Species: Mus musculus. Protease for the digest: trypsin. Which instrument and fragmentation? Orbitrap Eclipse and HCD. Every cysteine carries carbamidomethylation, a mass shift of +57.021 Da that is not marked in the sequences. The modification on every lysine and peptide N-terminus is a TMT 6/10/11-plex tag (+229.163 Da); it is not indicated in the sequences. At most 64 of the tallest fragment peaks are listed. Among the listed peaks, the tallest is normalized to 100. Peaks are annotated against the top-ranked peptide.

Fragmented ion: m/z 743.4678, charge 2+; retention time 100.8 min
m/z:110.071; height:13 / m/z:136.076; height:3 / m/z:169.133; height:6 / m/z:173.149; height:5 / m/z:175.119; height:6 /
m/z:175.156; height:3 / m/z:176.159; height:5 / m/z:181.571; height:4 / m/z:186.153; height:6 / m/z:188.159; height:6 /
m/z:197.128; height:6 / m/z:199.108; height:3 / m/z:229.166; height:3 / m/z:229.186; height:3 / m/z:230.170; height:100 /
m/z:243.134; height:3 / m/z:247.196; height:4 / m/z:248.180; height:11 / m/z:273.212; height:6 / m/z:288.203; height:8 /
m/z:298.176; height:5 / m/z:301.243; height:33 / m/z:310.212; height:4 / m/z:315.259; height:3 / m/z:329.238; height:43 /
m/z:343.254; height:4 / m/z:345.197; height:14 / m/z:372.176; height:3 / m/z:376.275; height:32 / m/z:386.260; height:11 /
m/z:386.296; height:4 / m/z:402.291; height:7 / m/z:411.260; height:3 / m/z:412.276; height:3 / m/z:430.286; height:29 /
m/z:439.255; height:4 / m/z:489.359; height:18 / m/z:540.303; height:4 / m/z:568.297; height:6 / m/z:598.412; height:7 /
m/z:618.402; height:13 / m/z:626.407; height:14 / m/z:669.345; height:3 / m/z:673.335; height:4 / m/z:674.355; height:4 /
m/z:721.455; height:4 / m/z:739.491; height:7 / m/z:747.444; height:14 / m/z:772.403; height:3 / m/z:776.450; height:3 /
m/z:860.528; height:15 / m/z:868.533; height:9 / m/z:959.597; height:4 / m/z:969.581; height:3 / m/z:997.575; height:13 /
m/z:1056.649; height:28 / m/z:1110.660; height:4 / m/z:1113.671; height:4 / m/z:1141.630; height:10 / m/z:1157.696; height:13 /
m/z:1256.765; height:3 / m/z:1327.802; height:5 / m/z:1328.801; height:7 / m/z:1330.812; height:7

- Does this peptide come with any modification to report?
  No, none.

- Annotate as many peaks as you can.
  230.170 [cleaved tag], 329.238 [b(1)], 301.243 [a(1)], 376.275 [y(1)], 430.286 [b(2)], 1056.649 [y(7)], 489.359 [y(2)], 860.528 [y(5)], 747.444 [y(4)], 626.407 [b(4)], 618.402 [y(3)], 997.575 [b(7)], 1157.696 [y(8)], 868.533 [b(6)], 598.412 [a(4)], 402.291 [a(2)], 739.491 [b(5)], 169.133 [int(PV-CO)], 197.128 [int(PV)], 568.297 [int(PVLEE)], 298.176 [int(TPV)], 310.212 [int(PVL)], 959.597 [y(6)], 1110.660 [b(8)], 439.255 [int(PVLE)], 372.176 [int(LEE)], 969.581 [a(7)], 243.134 [int(LE)], 412.276 [b(2)-H2O], 411.260 [int(TPVL)], 199.108 [int(TP)]

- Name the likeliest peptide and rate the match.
  VTPVLEEIK
ID confidence: 0.99